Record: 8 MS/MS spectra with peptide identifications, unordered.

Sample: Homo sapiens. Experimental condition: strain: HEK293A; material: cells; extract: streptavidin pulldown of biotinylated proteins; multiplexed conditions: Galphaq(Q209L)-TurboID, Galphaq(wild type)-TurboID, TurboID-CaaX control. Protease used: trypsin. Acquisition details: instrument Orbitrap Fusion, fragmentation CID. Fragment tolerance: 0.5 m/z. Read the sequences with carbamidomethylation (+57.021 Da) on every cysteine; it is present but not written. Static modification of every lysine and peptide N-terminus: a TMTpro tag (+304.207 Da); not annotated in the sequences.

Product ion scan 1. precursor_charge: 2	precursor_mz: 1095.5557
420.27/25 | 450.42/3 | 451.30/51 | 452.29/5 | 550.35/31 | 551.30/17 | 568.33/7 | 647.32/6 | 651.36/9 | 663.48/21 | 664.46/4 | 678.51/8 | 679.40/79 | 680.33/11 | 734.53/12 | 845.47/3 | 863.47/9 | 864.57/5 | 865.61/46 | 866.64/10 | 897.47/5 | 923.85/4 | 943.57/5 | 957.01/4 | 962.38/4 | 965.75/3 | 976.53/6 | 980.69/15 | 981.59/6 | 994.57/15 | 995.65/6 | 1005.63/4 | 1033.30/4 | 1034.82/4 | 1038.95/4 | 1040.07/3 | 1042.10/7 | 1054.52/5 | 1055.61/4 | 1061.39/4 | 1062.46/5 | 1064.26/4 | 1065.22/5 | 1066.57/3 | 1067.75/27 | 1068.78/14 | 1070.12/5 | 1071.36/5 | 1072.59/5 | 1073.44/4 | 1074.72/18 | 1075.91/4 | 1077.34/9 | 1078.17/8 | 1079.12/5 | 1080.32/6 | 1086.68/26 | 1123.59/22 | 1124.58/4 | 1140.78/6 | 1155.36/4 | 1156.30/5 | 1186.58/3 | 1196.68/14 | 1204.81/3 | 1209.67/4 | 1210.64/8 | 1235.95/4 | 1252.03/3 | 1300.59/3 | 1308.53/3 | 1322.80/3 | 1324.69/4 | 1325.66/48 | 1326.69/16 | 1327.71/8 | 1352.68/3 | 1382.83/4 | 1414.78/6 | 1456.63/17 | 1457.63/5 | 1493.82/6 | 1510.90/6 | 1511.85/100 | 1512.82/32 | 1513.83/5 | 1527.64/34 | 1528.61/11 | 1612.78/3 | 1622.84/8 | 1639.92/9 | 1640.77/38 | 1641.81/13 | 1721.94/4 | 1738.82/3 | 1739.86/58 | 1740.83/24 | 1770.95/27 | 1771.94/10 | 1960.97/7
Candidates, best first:
1. DMQPSMESDMALVK | 0.99
Monoisotopic mass: 2189.1027 Da
Matched intensity: 80%
Species: Homo sapiens
Interpreted peaks: b1 (420.27); y1 (451.30); y1 M+1 (452.29); y2 (550.35); b2 (551.30); a3 (651.36); y3 (663.48); b3 (679.40); b3 M+1 (680.33); y4 (734.53); b5-18 (845.47); b5 (863.47); b5 M+1 (864.57); y5 (865.61); y5 M+1 (866.64); b6-18 (976.53); y6 (980.69); y6 M+1 (981.59); b6 (994.57); b6 M+1 (995.65); y7 (1067.75); y7 M+1 (1068.78); prec-18^2 (1086.68); b7 (1123.59); b7 M+1 (1124.58); y8 (1196.68); b8 (1210.64); b9-17 (1308.53); b9 (1325.66); b9 M+1 (1326.69); y9 (1327.71); y10 (1414.78); b10 (1456.63); b10 M+1 (1457.63); y11-18 (1493.82); y11 (1511.85); y11 M+1 (1512.82); b11 (1527.64); b11 M+1 (1528.61); a12 (1612.78); y12-17 or b12-18 (1622.84); y12 (1639.92); b12 (1640.77); b12 M+1 (1641.81); b13-18 (1721.94); b13 (1739.86); b13 M+1 (1740.83); y13 (1770.95); y13 M+1 (1771.94)

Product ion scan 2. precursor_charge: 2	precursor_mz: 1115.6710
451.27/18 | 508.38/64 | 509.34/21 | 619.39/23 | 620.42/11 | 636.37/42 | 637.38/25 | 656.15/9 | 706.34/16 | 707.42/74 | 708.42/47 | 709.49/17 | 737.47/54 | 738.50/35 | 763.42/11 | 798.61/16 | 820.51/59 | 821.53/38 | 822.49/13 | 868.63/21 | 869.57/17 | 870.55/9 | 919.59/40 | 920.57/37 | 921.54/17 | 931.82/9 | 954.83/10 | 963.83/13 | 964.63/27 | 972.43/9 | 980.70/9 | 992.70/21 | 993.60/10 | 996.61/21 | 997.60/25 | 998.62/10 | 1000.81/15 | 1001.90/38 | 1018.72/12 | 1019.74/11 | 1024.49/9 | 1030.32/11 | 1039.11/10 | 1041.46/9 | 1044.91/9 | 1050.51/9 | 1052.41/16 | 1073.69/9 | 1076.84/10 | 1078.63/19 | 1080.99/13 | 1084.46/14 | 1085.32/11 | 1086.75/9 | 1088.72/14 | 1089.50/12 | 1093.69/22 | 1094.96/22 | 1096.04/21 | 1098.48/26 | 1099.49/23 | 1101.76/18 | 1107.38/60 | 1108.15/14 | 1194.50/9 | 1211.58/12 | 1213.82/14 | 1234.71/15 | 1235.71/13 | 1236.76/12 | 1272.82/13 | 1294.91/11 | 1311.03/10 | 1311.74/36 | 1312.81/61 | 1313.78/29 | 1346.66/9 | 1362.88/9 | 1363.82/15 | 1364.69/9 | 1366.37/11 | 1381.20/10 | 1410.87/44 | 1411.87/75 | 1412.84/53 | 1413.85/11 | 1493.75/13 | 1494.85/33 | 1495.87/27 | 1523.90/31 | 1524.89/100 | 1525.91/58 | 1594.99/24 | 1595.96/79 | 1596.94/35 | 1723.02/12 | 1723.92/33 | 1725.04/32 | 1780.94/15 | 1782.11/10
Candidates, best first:
1. KMQDTVVLAQGK | 0.99
Monoisotopic mass: 2229.3337 Da
Matched intensity: 31%
Species: Homo sapiens
Interpreted peaks: y1 (451.27); y2 (508.38); y2 M+1 (509.34); y3-17 (619.39); y3-17 M+1 (620.42); y3 (636.37); y4 (707.42); b1 (737.47); y5 (820.51); y5 M+1 (821.53); b2 (868.63); y6 (919.59); b3 (996.61); y7 (1018.72); b4-18 (1093.69); y9 (1234.71); y9 M+1 (1235.71); b6 (1311.74); y10 (1362.88); b7 (1410.87); y11 (1493.75); b8 (1523.90); b9 (1594.99); b10 (1723.02)

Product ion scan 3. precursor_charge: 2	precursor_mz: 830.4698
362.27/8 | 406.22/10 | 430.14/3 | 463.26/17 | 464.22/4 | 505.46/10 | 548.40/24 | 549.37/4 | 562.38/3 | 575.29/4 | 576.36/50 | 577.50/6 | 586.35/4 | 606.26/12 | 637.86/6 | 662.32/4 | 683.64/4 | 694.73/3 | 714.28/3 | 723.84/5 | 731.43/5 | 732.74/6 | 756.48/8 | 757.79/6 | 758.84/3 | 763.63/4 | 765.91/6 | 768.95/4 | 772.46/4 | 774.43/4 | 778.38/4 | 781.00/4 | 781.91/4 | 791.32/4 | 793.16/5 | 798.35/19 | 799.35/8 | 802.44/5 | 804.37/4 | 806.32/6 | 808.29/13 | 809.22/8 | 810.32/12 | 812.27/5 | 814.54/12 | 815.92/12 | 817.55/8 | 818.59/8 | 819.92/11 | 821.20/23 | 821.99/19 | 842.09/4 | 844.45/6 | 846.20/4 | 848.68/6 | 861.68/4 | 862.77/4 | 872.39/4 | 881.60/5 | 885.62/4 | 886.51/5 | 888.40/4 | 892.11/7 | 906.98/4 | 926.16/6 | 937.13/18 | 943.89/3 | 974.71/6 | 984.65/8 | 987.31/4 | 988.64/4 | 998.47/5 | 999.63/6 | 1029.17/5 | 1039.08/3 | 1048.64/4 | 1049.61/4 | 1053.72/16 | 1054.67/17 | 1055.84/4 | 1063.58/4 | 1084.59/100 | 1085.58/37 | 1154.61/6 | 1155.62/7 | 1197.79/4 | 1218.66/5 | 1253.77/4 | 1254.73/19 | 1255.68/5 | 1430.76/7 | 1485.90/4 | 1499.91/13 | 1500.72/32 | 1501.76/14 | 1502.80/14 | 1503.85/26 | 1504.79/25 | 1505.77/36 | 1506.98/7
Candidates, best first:
1. TGIPGSSGLGSPLGR | 0.99
Monoisotopic mass: 1658.9276 Da
Matched intensity: 32%
Species: Homo sapiens
Interpreted peaks: b1 (406.22); b2 (463.26); b2 M+1 (464.22); a3 (548.40); b3 (576.36); b3 M+1 (577.50); y6 (586.35); y8 (756.48); b6 (817.55); b7-18 (886.51); y12 (1084.59); y12 M+1 (1085.58); y13 (1197.79); b11 (1218.66); y14 (1254.73); y14 M+1 (1255.68); b14 (1485.90)

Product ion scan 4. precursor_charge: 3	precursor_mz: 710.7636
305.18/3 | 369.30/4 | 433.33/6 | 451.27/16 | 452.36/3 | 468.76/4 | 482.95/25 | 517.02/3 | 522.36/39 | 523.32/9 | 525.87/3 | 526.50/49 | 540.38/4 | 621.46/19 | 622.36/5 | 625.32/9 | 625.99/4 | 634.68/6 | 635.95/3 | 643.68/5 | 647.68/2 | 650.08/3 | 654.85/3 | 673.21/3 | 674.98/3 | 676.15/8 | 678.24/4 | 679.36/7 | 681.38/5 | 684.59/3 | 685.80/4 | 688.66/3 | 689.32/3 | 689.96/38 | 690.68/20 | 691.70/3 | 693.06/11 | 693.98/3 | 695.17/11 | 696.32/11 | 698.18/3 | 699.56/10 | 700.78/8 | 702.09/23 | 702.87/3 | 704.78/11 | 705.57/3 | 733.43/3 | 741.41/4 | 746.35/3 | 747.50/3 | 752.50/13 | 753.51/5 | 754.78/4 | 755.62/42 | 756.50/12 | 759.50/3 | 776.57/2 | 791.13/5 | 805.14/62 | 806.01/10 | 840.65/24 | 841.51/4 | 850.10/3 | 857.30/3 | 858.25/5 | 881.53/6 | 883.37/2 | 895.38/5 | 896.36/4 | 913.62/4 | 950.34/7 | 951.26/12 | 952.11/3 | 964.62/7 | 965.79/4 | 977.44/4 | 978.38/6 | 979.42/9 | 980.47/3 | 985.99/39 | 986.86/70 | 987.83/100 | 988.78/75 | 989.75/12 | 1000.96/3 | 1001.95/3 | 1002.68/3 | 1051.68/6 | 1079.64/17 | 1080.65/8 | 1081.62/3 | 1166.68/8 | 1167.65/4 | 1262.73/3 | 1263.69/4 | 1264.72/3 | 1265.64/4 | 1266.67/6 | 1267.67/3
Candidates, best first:
1. KQVSPTEMVAK | 0.99
Monoisotopic mass: 2129.2700 Da
Matched intensity: 39%
Species: Homo sapiens
Interpreted peaks: y1 (451.27); y1 M+1 (452.36); b3^2 or y6-18^2 (482.95); y2 (522.36); y2 M+1 (523.32); b4^2 (526.50); y7^2 (540.38); y3 (621.46); y3 M+1 (622.36); b6^2 (625.32); b7^2 (689.96); prec-18^3 (704.78); y4 (752.50); y4 M+1 (753.51); b8^2 (755.62); b9^2 (805.14); b10^2 (840.65); y5 (881.53); b4 (1051.68); y7 (1079.64); y7 M+1 (1080.65); y8 (1166.68); y8 M+1 (1167.65); y9 (1265.64)

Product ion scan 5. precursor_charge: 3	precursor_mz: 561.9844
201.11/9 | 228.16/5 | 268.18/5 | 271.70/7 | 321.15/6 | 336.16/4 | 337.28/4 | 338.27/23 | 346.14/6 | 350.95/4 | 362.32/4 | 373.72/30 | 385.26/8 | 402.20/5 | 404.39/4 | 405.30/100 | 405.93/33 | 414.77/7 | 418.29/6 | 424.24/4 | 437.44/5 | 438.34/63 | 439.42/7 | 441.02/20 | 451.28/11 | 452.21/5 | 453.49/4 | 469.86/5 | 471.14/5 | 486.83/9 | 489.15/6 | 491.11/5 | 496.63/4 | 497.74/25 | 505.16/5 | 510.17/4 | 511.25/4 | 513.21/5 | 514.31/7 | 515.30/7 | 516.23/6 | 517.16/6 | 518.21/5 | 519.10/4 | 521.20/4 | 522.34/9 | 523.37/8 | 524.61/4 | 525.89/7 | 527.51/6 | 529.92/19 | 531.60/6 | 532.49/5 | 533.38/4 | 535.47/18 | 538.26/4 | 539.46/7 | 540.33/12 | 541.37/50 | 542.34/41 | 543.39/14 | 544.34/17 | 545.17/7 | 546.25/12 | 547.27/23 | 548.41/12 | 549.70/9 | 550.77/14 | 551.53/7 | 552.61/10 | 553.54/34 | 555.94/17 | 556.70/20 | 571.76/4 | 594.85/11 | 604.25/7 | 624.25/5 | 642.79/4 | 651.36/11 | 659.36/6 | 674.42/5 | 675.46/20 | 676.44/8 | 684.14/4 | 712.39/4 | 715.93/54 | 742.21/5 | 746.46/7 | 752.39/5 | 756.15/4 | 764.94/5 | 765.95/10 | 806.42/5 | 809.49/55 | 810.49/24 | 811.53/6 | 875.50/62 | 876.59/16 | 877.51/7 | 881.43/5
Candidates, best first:
1. ELQAEPGLPGAAAR | 0.90
Monoisotopic mass: 1682.9276 Da
Matched intensity: 38%
Species: Homo sapiens
Interpreted peaks: b4^2 (373.72); y9^2 (405.30); b5^2 (438.34); b6^2 (486.83); y6 (542.34); y6 M+1 (543.39); b2 (547.27); b3 (675.46); b3 M+1 (676.44); y8 (712.39); b4 (746.46); y9 (809.49); y9 M+1 (810.49); b5 (875.50); b5 M+1 (876.59)

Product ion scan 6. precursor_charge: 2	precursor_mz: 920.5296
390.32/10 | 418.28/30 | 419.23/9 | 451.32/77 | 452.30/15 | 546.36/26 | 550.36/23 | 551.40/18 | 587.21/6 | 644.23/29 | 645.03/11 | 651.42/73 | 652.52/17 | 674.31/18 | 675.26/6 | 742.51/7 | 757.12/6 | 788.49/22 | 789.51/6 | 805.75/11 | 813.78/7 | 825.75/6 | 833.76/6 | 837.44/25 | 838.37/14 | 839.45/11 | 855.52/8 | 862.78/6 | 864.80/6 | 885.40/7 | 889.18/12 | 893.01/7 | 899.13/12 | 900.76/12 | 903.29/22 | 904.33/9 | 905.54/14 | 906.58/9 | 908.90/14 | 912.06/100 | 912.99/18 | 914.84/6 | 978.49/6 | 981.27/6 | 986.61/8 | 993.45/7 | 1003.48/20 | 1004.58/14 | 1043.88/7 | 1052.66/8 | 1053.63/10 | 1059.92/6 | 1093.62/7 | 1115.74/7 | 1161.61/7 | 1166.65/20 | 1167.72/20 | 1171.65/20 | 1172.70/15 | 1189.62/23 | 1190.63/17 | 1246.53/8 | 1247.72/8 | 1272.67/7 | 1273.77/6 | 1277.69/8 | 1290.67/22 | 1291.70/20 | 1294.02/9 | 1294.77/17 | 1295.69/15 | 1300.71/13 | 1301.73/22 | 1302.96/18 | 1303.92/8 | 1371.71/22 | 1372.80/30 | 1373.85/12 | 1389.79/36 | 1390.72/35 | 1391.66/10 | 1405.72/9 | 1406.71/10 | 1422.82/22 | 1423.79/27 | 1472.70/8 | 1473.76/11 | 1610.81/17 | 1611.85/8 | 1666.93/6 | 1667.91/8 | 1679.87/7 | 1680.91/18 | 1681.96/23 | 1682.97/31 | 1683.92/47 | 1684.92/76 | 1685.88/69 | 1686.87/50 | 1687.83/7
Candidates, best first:
1. LQQNQSWTVK | 0.99
Monoisotopic mass: 1839.0500 Da
Matched intensity: 42%
Species: Homo sapiens
Interpreted peaks: a1 (390.32); b1 (418.28); b1 M+1 (419.23); y1 (451.32); y1 M+1 (452.30); b2 (546.36); y2 (550.36); y3 (651.42); y3 M+1 (652.52); b3 (674.31); b3 M+1 (675.26); b4 (788.49); b4 M+1 (789.51); y4 (837.44); y4 M+1 (838.37); b6-17 (986.61); b6 (1003.48); b6 M+1 (1004.58); y6 (1052.66); a7 (1161.61); y7 (1166.65); b7-18 (1171.65); b7-18 M+1 (1172.70); b7 (1189.62); b7 M+1 (1190.63); b8-18 (1272.67); y8-17 (1277.69); b8 (1290.67); b8 M+1 (1291.70); y8 (1294.77); y8 M+1 (1295.69); b9-18 (1371.71); b9 (1389.79); b9 M+1 (1390.72); y9-17 (1405.72); y9-17 M+1 (1406.71); y9 (1422.82)

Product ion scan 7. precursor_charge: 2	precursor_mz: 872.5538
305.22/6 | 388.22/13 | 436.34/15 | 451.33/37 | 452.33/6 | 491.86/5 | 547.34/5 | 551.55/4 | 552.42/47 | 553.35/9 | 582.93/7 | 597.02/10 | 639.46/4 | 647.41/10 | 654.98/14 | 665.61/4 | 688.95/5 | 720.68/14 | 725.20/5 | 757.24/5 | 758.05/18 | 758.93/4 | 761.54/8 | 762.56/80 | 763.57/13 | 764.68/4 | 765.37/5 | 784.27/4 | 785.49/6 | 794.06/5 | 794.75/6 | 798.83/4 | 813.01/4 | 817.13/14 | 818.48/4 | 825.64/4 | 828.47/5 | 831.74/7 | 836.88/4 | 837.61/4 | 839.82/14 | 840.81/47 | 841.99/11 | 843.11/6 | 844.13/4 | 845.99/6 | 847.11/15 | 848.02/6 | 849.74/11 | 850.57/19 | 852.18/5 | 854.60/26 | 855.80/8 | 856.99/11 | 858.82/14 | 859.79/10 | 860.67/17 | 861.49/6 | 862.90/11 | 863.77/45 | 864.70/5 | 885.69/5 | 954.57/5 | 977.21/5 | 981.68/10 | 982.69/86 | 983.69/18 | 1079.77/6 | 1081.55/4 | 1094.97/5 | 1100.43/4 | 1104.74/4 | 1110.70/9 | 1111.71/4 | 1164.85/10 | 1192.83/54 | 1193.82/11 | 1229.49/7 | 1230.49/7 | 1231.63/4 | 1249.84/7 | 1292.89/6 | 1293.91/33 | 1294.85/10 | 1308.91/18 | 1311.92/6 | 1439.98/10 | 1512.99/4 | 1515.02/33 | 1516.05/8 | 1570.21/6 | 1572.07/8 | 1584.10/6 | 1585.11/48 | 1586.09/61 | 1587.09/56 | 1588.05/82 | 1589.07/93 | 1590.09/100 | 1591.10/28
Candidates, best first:
1. MKNPITK | 0.85
Monoisotopic mass: 1743.0898 Da
Matched intensity: 38%
Species: Homo sapiens
Interpreted peaks: b1 (436.34); y1 (451.33); y1 M+1 (452.33); y2 (552.42); y2 M+1 (553.35); b5^2 (597.02); b6^2 or y3-18 (647.41); y6^2 (654.98); y3 (665.61); y4 (762.56); y4 M+1 (763.57); a2 (840.81); b2-18 (850.57); prec-18^2 (863.77); a3 (954.57); b3 (982.69); b3 M+1 (983.69); b4 (1079.77); a5 (1164.85); b5 (1192.83); b5 M+1 (1193.82); b6 (1293.91); b6 M+1 (1294.85); y6 (1308.91)

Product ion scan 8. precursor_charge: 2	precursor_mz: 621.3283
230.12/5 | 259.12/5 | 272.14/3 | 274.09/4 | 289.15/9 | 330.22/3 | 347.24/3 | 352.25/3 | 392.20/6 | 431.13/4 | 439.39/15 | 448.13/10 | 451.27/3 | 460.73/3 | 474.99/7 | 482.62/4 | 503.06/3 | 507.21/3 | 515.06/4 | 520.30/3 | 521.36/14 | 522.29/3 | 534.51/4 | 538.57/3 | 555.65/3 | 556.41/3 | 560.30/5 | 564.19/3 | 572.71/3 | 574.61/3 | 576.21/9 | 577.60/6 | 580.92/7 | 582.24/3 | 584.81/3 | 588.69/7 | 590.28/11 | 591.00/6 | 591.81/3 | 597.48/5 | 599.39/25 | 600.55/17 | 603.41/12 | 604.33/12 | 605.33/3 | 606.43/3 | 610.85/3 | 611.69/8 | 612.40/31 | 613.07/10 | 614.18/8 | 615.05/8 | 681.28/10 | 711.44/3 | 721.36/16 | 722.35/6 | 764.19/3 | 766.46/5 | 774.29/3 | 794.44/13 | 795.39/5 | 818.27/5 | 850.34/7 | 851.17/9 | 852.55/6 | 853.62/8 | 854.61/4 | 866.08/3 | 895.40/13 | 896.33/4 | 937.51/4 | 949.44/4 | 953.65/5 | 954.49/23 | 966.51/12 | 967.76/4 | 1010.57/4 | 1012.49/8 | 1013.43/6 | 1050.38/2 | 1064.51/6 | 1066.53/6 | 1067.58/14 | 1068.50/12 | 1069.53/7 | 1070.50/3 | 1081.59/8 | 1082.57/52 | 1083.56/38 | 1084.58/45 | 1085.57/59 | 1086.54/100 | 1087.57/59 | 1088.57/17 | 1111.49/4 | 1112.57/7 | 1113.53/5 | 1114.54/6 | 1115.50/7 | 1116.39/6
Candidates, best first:
1. SECITATR | 0.90
Monoisotopic mass: 1240.6406 Da
Matched intensity: 19%
Species: Homo sapiens
Interpreted peaks: y2-17 (259.12); y3-17 (330.22); y3 (347.24); b1 (392.20); y4 (448.13); b2 (521.36); b2 M+1 (522.29); prec-18^2 (612.40); b3 (681.28); y6 (721.36); y6 M+1 (722.35); a4 (766.46); b4 (794.44); b4 M+1 (795.39); y7 (850.34); b5 (895.40); b5 M+1 (896.33); b6 (966.51); b7 (1067.58); b7 M+1 (1068.50)